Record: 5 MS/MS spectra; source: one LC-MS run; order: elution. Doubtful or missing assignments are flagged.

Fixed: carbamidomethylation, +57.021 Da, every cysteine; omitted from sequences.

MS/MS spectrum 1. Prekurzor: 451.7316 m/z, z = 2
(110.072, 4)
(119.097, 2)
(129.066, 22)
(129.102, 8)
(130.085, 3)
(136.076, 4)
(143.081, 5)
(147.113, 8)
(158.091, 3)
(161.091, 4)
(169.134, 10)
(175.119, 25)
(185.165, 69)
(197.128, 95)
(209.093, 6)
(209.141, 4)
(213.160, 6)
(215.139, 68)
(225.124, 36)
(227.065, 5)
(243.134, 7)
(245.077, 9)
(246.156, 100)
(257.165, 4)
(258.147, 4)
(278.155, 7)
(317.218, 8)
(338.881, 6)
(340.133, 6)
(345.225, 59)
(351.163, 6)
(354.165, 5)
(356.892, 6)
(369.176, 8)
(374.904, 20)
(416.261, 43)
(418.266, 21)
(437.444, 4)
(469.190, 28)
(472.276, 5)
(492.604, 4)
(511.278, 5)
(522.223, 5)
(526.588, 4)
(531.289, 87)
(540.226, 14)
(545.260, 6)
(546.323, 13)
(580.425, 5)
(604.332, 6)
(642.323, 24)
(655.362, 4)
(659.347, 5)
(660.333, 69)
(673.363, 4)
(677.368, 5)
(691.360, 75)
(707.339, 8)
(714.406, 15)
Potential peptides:
* EIQ[+0.9840]DAVAR | 99%
Modified residues: deamidation on Q3; Bonds covered: 6 of 7
Matched peaks:
- 158.091: y1-NH3
- 175.119: y1
- 215.139: a2
- 225.124: b2-H2O
- 243.134: b2
- 245.077: Q[+0.9840]D internal
- 246.156: y2
- 345.225: y3
- 354.165: b3-H2O
- 416.261: y4
- 469.190: b4-H2O
- 531.289: y5
- 540.226: b5-H2O
- 642.323: y6-H2O
- 660.333: y6

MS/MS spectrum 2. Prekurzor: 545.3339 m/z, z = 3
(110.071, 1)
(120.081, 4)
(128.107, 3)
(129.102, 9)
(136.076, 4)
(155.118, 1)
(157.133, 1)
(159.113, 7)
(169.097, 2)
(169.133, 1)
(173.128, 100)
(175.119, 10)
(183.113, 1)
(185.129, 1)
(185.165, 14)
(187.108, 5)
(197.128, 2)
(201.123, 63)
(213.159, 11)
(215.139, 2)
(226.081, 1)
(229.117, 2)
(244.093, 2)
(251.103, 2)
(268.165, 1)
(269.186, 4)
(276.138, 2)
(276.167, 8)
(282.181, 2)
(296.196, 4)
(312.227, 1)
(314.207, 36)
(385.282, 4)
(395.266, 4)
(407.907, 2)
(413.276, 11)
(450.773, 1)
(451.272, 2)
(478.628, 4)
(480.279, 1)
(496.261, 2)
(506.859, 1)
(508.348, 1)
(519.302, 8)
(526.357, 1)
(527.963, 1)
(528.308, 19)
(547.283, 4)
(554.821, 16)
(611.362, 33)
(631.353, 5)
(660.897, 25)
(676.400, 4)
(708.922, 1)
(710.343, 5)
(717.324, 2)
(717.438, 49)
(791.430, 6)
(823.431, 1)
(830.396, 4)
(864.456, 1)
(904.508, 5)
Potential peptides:
* TVLVIAHRLQTVQR | 99%
Modified residues: none; Bonds covered: 8 of 13
Matched peaks:
- 110.071: immonium H
- 157.133: IA-CO internal
- 173.128: a2
- 175.119: y1
- 183.113: b2-H2O
- 185.129: IA internal
- 185.165: VL-CO internal
- 201.123: b2
- 213.159: VL internal
- 296.196: b3-H2O
- 312.227: VLV internal
- 314.207: b3
- 385.282: a4
- 395.266: b4-H2O
- 413.276: b4
- 450.773: y7++
- 478.628: y12+++
- 508.348: b5-H2O
- 519.302: y8++
- 526.357: b5
- 554.821: y9++
- 611.362: y10++
- 631.353: y5
- 660.897: y11++
- 708.922: y12-NH3++
- 717.438: y12++

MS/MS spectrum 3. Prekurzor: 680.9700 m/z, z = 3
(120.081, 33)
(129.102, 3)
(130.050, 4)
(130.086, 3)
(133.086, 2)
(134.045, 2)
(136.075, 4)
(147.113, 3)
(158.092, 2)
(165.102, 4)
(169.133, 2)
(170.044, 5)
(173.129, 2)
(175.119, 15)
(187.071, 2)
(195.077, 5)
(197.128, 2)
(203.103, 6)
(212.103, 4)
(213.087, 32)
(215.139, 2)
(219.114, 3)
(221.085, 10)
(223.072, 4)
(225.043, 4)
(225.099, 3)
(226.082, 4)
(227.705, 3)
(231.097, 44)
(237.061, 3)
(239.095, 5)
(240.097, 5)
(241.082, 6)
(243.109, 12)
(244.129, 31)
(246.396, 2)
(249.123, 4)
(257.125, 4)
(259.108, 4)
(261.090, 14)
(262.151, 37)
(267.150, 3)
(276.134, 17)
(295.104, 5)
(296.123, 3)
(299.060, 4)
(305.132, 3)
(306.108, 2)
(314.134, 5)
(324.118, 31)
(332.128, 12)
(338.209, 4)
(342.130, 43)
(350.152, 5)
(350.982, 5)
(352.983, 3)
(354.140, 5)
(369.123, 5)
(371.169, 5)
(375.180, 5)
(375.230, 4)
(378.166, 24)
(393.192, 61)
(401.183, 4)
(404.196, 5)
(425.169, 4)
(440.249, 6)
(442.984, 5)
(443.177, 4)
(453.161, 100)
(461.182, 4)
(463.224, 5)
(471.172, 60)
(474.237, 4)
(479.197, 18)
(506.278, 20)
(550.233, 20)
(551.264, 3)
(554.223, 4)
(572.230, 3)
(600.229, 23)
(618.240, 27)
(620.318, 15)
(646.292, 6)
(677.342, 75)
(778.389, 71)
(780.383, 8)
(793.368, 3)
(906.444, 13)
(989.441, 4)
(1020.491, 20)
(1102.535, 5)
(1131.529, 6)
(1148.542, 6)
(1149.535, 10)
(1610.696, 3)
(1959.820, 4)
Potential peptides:
* [-17.0265]-QETEFFQQNQTGNIMSR | 90%
Modified residues: cyclisation to pyroglutamate on the N-terminus; Bonds covered: 14 of 16
Matched peaks:
- 120.081: immonium F
- 158.092: y1-NH3
- 175.119: y1
- 203.103: ET-CO internal
- 213.087: a2
- 223.072: b2-H2O
- 231.097: ET internal
- 241.082: b2
- 243.109: QN internal
- 257.125: QQ internal
- 262.151: y2
- 276.134: FQ internal
- 314.134: a3
- 324.118: b3-H2O
- 342.130: b3
- 371.169: QQN internal
- 375.180: y3-H2O
- 378.166: TEF internal
- 393.192: y3
- 404.196: FQQ internal
- 443.177: a4
- 453.161: b4-H2O
- 471.172: b4
- 506.278: y4
- 551.264: FFQQ internal
- 600.229: b5-H2O
- 618.240: b5
- 620.318: y5
- 677.342: y6
- 778.389: y7
- 906.444: y8
- 1020.491: y9
- 1131.529: y10-NH3
- 1148.542: y10

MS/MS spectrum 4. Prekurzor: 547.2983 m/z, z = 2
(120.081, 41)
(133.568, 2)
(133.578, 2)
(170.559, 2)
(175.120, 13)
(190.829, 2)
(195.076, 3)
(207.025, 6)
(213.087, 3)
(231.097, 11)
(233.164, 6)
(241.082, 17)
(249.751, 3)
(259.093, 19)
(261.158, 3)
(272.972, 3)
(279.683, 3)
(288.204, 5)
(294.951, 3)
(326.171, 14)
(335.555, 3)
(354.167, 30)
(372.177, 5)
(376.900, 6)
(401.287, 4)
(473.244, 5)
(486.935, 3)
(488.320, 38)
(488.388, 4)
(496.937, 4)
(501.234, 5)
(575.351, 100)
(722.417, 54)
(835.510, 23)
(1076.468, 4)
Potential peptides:
* EQ[+0.9840]LFSSLLR | 99%
Modified residues: deamidation on Q2; Bonds covered: 7 of 8
Matched peaks:
- 120.081: immonium F
- 175.120: y1
- 231.097: a2
- 233.164: LF-CO internal
- 241.082: b2-H2O
- 259.093: b2
- 261.158: LF internal
- 288.204: y2
- 354.167: b3-H2O
- 372.177: b3
- 401.287: y3
- 488.320: y4
- 501.234: b4-H2O
- 575.351: y5
- 722.417: y6
- 835.510: y7

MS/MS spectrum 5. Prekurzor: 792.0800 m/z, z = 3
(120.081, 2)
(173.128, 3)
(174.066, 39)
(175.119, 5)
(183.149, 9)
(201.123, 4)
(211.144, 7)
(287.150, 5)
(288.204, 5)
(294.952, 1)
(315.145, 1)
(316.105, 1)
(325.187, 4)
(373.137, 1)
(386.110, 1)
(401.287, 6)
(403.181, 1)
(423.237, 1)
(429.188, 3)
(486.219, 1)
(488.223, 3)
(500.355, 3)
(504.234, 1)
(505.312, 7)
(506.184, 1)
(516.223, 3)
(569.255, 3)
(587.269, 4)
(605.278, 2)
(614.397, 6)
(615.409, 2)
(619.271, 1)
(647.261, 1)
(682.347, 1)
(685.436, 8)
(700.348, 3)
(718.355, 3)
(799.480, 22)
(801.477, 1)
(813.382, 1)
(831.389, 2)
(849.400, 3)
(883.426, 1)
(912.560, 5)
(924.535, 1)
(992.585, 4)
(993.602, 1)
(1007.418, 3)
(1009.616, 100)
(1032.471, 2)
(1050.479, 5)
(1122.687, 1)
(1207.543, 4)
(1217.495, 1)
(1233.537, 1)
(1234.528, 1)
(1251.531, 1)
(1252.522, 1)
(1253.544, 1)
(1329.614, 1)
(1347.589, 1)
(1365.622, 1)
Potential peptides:
* LSSDTTLMSNW[+15.9949]LPLNANVLLR | 45%
* LSSDTTLM[+15.9949]SNWLPLNANVLLR | 45%
Positional isomers that this scan does not fully resolve.
Matched peaks (best match):
- 173.128: a2
- 175.119: y1
- 183.149: LP-CO internal
- 201.123: b2
- 211.144: LP internal
- 288.204: y2
- 325.187: PLN internal
- 401.287: y3
- 403.181: b4
- 486.219: b5-H2O
- 500.355: y4
- 504.234: b5
- 505.312: y9++
- 587.269: b6-H2O
- 605.278: b6
- 614.397: y5
- 685.436: y6
- 700.348: b7-H2O
- 718.355: b7
- 799.480: y7
- 831.389: b8-H2O
- 849.400: b8
- 912.560: y8
- 992.585: y9-NH3
- 1009.616: y9
- 1032.471: b10-H2O
- 1050.479: b10
- 1122.687: y10
- 1234.528: b11-H2O
- 1365.622: b12

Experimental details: Sample origin: Homo sapiens. The digesting enzyme was trypsin. Which fragmentation method? HCD.